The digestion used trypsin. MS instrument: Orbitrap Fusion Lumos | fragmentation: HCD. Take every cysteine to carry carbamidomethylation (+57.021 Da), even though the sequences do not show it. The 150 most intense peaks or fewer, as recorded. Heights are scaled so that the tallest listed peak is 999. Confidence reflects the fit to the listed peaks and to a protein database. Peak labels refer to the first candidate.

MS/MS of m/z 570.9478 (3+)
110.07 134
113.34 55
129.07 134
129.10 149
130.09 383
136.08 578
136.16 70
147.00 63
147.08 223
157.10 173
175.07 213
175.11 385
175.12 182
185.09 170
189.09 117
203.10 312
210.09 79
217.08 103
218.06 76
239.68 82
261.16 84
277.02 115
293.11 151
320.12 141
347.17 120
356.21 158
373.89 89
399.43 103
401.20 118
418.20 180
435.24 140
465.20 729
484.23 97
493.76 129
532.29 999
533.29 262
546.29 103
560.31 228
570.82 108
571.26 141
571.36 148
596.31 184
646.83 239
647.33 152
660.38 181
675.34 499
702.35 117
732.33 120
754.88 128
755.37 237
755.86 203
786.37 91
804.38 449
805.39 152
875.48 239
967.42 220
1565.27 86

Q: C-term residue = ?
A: Arginine, written R.

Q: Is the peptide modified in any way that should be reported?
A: None to report.

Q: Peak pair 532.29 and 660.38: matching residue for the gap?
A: Gap 128.09: lysine (K), residue mass 128.09.

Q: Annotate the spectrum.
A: 136.08 [imm Y] | 175.11 [a2] | 175.12 [y1] | 185.09 [b2-18] | 189.09 [int(TS)] | 203.10 [b2] | 217.08 [int(SE)] | 418.20 [y3-17] | 435.24 [y3] | 493.76 [y8-17(2+)] | 532.29 [y4] | 533.29 [y4 M+1] | 596.31 [y10(2+)] | 646.83 [y11(2+)] | 660.38 [y5] | 702.35 [y12-18(2+)] | 754.88 [y13(2+)] | 875.48 [y7]

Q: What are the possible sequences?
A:
1) TTSETTSQSQKPPYR: 99%

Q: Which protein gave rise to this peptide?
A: Auxilin-related protein 2 (At4g12770, Q0WQ57), residues 206 to 220; the same sequence is also encoded elsewhere (other genes: 3).